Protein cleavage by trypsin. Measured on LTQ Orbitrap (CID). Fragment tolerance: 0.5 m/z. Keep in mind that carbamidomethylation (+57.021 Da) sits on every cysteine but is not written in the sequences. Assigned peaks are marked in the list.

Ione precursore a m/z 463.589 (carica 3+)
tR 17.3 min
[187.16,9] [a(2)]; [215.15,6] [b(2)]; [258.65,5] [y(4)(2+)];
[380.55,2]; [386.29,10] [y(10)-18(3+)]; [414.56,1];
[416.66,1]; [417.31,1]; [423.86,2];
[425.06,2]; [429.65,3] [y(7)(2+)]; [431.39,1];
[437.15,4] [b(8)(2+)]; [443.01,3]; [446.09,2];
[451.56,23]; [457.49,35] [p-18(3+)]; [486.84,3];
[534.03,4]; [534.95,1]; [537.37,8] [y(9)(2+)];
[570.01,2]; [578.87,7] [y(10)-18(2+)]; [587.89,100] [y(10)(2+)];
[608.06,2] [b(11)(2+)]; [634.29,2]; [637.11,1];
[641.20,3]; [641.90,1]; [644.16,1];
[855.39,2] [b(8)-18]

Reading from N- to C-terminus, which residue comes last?
It is arginine (R).

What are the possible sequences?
{"TLTTNLNDVKNR": "confident"}

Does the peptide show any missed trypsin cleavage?
Yes: after K10 (1 in all).

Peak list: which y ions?
y4, y7, y9 and y10.